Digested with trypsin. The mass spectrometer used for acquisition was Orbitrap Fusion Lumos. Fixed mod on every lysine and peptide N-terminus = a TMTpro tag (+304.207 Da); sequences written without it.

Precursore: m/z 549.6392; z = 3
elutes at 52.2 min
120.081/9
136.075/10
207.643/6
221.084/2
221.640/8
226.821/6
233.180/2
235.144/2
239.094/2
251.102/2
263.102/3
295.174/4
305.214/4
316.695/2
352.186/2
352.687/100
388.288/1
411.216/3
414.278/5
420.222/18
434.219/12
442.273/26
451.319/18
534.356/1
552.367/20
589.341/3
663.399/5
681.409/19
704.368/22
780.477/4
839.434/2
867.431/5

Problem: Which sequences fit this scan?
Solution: HFDYVETK (high)

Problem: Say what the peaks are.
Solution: 352.687 is b3++, 442.273 is b1, 704.368 is b3, 552.367 is y2, 681.409 is y3, 451.319 is y1, 434.219 is b4++, 136.075 is imm(Y), 120.081 is imm(F), 221.640 is b1++, 414.278 is a1, 663.399 is y3-H2O, 867.431 is b4, 305.214 is intact tag, 295.174 is b2++, 780.477 is y4, 589.341 is b2, 263.102 is FD internal, 839.434 is a4, 534.356 is y2-H2O

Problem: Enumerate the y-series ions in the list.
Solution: y1, y2, y3 and y4.

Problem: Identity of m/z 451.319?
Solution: The annotation at m/z 451.319 is y1, which stands for the last residue (K), charge 1+.

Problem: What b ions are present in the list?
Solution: b1, b2, b3 and b4.